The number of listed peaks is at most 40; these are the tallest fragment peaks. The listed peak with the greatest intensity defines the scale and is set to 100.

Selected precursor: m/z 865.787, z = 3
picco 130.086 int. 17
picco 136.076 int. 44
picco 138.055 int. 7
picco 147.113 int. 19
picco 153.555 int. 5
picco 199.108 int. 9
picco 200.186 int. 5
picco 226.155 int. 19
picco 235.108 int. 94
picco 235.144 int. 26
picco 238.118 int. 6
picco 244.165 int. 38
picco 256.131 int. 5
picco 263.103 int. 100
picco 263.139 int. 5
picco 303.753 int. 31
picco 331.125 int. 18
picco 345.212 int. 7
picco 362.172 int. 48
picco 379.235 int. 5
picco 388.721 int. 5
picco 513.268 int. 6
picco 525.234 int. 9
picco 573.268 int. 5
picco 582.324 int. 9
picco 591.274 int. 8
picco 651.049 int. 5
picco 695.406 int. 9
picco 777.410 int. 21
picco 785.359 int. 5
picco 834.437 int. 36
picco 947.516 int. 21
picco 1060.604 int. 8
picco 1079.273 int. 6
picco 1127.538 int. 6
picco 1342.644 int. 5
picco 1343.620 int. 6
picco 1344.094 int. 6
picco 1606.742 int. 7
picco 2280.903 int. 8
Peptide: DFVYVSQDPKDQLLLGPTYATPK
Certainty: fairly high
Also possible: nothing close
Elemental formula: C120H183N27O37; Calculated monoisotopic mass: 2594.3268 Da; Intensity explained: 81%; Bond coverage: 10 of 22
Interpreted peaks: 147.113 y_1, 244.165 y_2, 345.212 y_3, 777.410 y_7, 834.437 y_8, 947.516 y_9, 1060.604 y_10, 263.103 b_2, 362.172 b_3, 525.234 b_4, 130.086 y_1-NH3, 226.155 y_2-H2O, 235.108 a_2, 199.108 int(PT), 235.144 int(VY-CO), 238.118 int(GPT-H2O), 256.131 int(GPT), 263.139 int(VY), 331.125 int(SQD), 582.324 int(PKDQL), 695.406 int(PKDQLL), 136.076 immonium Y

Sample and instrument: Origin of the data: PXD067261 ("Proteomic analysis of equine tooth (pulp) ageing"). The sample was sourced from Equus caballus. Label-free proteomics of horse cheek tooth dental pulp to characterise protein changes with ageing and dental disease. Teeth came from mature adult, old healthy and diseased (apical infection) horses, with old healthy teeth as age-matched controls for disease. Experimental condition: material: dental pulp of cheek tooth; extract: guanidine hydrochloride extract. Proteolysis: trypsin. Instrument = Q Exactive HF.